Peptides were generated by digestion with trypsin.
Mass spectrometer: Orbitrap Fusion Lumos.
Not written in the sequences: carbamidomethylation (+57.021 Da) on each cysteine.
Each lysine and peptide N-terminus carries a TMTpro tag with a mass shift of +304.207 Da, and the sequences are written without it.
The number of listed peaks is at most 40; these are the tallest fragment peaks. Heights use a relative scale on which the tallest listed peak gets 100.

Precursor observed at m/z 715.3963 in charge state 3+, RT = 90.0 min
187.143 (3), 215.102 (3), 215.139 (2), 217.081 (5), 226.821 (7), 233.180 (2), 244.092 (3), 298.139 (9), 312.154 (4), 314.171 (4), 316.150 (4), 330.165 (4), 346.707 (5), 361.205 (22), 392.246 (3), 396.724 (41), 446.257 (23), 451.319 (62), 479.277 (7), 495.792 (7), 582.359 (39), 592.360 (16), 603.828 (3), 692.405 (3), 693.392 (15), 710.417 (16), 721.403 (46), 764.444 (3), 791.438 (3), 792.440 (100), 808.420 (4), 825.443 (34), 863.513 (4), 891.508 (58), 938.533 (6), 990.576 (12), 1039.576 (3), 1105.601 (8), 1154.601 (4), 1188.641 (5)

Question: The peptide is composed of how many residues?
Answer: Residues: 14.

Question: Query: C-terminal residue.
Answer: Lysine (K)

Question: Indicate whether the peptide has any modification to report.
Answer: No reportable modification.

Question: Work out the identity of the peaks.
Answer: 451.319 = y(1) +K | 582.359 = y(2) +M | 710.417 = y(3) +Q | 825.443 = y(4) +D | 938.533 = y(5) +L | 1039.576 = y(6) +T | 1154.601 = y(7) +D | 392.246 = b(1) +S | 479.277 = b(2) +S | 592.360 = b(3) +L | 721.403 = b(4) +E | 792.440 = b(5) +A | 891.508 = b(6) +V | 990.576 = b(7) +V | 1105.601 = b(8) +D | 692.405 = y(3)-H2O | 693.392 = y(3)-NH3 | 808.420 = y(4)-NH3 | 1188.641 = b(9)-H2O | 764.444 = a(5) | 863.513 = a(6) | 187.143 = int(TL-CO) | 215.102 = int(VD) | 215.139 = int(TL) | 217.081 = int(DT) | 244.092 = int(DQ) | 298.139 = int(VDT-H2O) | 312.154 = int(SLE-H2O) | 314.171 = int(LEA) | 316.150 = int(VDT) | 330.165 = int(SLE)

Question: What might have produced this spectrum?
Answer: SSLEAVVDTLDQMK
Certainty: confident

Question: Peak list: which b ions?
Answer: b1, b2, b3, b4, b5, b6, b7 and b8.

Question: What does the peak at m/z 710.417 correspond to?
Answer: m/z 710.417 is due to y(3), that is, the last 3 residues (QMK), charge 1+.

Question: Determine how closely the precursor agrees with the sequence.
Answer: The computed m/z is 715.3970; the error is therefore -1.0 ppm.

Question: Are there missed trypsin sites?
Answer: Zero missed sites.